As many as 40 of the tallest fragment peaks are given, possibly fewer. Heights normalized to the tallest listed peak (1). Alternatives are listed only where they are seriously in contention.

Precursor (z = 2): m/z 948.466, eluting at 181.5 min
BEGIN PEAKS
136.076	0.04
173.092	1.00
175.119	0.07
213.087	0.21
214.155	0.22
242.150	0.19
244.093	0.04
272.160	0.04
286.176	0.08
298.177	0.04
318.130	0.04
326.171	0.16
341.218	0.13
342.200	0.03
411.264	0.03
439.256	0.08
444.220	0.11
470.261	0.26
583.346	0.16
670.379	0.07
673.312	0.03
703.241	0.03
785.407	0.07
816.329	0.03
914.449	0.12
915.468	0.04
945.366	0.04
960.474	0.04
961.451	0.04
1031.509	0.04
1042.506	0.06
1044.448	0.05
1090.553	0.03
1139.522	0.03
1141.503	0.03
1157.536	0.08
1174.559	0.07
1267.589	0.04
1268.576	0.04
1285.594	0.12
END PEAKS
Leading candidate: [Carbamidomethyl]-AIVELSDEQDQPDLLPG - likely
Fragment ions: 173.092 is y2, 213.087 is internal PD, 214.155 is a2, 242.150 is b2, 244.093 is internal QD, 286.176 is y3, 326.171 is internal PDL, 341.218 is b3, 342.200 is internal IVE, 439.256 is internal PDLL, 470.261 is b4, 583.346 is b5, 670.379 is b6, 785.407 is b7, 914.449 is b8, 1042.506 is b9, 1139.522 is b10-H2O, 1157.536 is b10, 1267.589 is b11-H2O, 1268.576 is b11-NH3, 1285.594 is b11

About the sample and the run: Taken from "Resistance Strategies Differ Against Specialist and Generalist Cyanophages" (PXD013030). Recorded for this sample: organism: Synechococcus; treatment: cyanophage infection. The enzyme used for digestion was trypsin. Acquisition: HCD on Q Exactive.